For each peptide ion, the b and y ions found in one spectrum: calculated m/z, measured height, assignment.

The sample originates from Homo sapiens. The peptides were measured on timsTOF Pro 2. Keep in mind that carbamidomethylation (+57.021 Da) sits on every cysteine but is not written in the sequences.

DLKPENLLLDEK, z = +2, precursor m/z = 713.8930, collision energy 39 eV
[
1070.573 ... 100 = y9+
504.266 ... 90 = y4+
229.118 ... 70 = b2+
391.182 ... 69 = y3+
923.520 ... 64 = b8+
1198.668 ... 52 = y10+
357.213 ... 42 = b3+
730.435 ... 42 = y6+
810.436 ... 35 = b7+
1151.631 ... 35 = b10+
1280.673 ... 31 = b11+
583.309 ... 25 = b5+
617.350 ... 19 = y5+
844.477 ... 17 = y7+
]

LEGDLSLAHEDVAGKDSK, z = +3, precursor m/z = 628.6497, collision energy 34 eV
[
543.265 ... 100 = y10++
578.783 ... 89 = y11++
821.408 ... 85 = y16++
819.421 ... 61 = y8+
678.841 ... 61 = y13++
735.383 ... 61 = y14++
477.267 ... 59 = y4+
605.325 ... 59 = y6+
300.155 ... 54 = b3+
534.288 ... 47 = y5+
885.929 ... 43 = y17++
349.172 ... 40 = y3+
1356.675 ... 38 = y13+
415.182 ... 37 = b4+
948.463 ... 37 = y9+
792.897 ... 36 = y15++
675.830 ... 35 = b13++
615.298 ... 35 = b6+
825.902 ... 35 = b16++
1156.559 ... 35 = y11+
635.325 ... 34 = y12++
1180.548 ... 33 = b11+
704.394 ... 30 = y7+
1269.643 ... 27 = y12+
1085.522 ... 6 = y10+
]

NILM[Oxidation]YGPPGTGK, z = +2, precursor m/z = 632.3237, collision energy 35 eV
[
776.394 ... 100 = y8+
228.134 ... 99 = b2+
556.309 ... 98 = y6+
1036.513 ... 94 = y10+
459.256 ... 89 = y5+
488.254 ... 85 = b4+
959.466 ... 81 = b9+
613.330 ... 80 = y7+
651.317 ... 77 = b5+
923.429 ... 77 = y9+
341.218 ... 69 = b3+
]

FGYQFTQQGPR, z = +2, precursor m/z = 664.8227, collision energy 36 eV
[
643.287 ... 100 = b5+
329.193 ... 57 = y3+
686.358 ... 50 = y6+
1124.548 ... 44 = y9+
496.219 ... 43 = b4+
833.426 ... 41 = y7+
368.160 ... 41 = b3+
961.485 ... 39 = y8+
1181.570 ... 39 = y10+
872.394 ... 34 = b7+
585.310 ... 14 = y5+
]

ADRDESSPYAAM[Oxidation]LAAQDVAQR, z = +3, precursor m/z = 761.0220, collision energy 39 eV
[
858.443 ... 100 = y8+
787.406 ... 80 = y7+
546.733 ... 60 = b10++
716.369 ... 58 = y6+
1163.496 ... 57 = b11+
358.688 ... 50 = y6++
582.252 ... 45 = b11++
655.770 ... 44 = b12++
473.283 ... 39 = y4+
971.527 ... 37 = y9+
1092.459 ... 37 = b10+
1118.562 ... 37 = y10+
1021.422 ... 34 = b9+
458.199 ... 33 = b4+
588.310 ... 31 = y5+
847.378 ... 26 = b16++
761.306 ... 25 = b7+
904.891 ... 25 = b17++
712.312 ... 23 = b13++
760.880 ... 23 = y14++
303.178 ... 22 = y2+
1260.636 ... 22 = y12+
595.303 ... 22 = y11++
712.354 ... 22 = y13++
374.215 ... 21 = y3+
429.683 ... 21 = b8++
674.274 ... 21 = b6+
804.396 ... 20 = y15++
1423.700 ... 19 = y13+
511.215 ... 18 = b9++
747.830 ... 16 = b14++
1494.653 ... 14 = b14+
559.785 ... 13 = y10++
1189.599 ... 13 = y11+
587.242 ... 13 = b5+
1310.532 ... 10 = b12+
1423.616 ... 10 = b13+
783.349 ... 9 = b15++
486.267 ... 8 = y9++
]

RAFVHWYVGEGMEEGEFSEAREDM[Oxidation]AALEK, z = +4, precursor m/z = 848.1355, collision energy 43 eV
[
611.341 ... 100 = b5+
399.214 ... 96 = b6++
623.312 ... 92 = b10++
1297.057 ... 73 = y23++
306.174 ... 63 = b5++
474.282 ... 60 = b4+
480.746 ... 60 = b7++
639.803 ... 54 = y11++
1072.959 ... 54 = y19++
846.385 ... 53 = b14++
1165.991 ... 44 = y21++
530.280 ... 43 = b8++
717.343 ... 39 = b12++
558.791 ... 38 = b9++
756.854 ... 37 = y13++
914.407 ... 37 = y16++
1390.097 ... 37 = y24++
1137.480 ... 36 = y20++
781.864 ... 36 = b13++
651.823 ... 35 = b11++
683.319 ... 33 = y12++
1215.525 ... 33 = y22++
460.277 ... 30 = y4+
678.349 ... 28 = y6+
797.421 ... 27 = b6+
1120.989 ... 27 = b19++
978.928 ... 27 = y17++
531.314 ... 26 = y5+
1501.148 ... 26 = b26++
849.886 ... 24 = y15++
960.484 ... 24 = b7+
1116.574 ... 24 = b9+
1012.952 ... 24 = b17++
1059.552 ... 22 = b8+
922.419 ... 20 = y8+
1044.448 ... 17 = y18++
1365.631 ... 16 = y12+
1245.616 ... 11 = b10+
1465.629 ... 10 = b25++
1299.079 ... 4 = b22++
]

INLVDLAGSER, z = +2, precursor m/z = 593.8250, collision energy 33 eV
[
747.363 ... 100 = y7+
632.336 ... 91 = y6+
846.432 ... 88 = y8+
959.516 ... 58 = y9+
448.215 ... 46 = y4+
1073.559 ... 41 = y10+
341.218 ... 34 = b3+
519.252 ... 26 = y5+
739.435 ... 24 = b7+
440.287 ... 18 = b4+
391.194 ... 5 = y3+
]

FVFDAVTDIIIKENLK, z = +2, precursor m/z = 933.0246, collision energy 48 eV
[
679.345 ... 100 = b6+
247.144 ... 86 = b2+
580.277 ... 77 = b5+
509.239 ... 73 = b4+
1121.588 ... 73 = b10+
1085.656 ... 70 = y9+
503.282 ... 67 = y4+
857.545 ... 67 = y7+
744.461 ... 65 = y6+
1471.837 ... 63 = y13+
631.377 ... 57 = y5+
895.420 ... 54 = b8+
1186.704 ... 52 = y10+
1285.773 ... 52 = y11+
970.630 ... 27 = y8+
1008.504 ... 14 = b9+
]